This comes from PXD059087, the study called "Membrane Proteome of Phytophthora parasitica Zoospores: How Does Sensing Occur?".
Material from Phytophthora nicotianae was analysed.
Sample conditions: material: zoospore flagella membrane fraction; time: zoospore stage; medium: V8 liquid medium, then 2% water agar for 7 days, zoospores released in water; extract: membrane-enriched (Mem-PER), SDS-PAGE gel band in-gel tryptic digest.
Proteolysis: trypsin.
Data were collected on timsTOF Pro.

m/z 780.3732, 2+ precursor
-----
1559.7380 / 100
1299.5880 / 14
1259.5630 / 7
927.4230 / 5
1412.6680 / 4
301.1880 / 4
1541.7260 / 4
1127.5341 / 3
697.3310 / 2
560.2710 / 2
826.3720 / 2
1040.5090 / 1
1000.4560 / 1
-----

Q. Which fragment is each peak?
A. 301.1880: y3, 560.2710: y6, 697.3310: y7, 826.3720: y8, 927.4230: y9, 1040.5090: y10, 1127.5341: y11, 1299.5880: y13, 1412.6680: y14, 1259.5630: b12, 1559.7380: precursor

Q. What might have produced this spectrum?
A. FIGDSITEHGSDPGK, 99%

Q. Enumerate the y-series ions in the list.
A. y3, y6, y7, y8, y9, y10, y11, y13 and y14.

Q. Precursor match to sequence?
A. The calculated m/z is 780.3705, so the error is +3.5 ppm.

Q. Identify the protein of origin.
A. Isoamyl acetate-hydrolyzing esterase 1 (AM587_10002105, A0A0W8DC14), residues 50 to 64 (shared; other genes: 1).

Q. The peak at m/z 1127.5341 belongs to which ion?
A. The signal at m/z 1127.5341 is annotated y11: the last 11 residues (SITEHGSDPGK), charge 1+.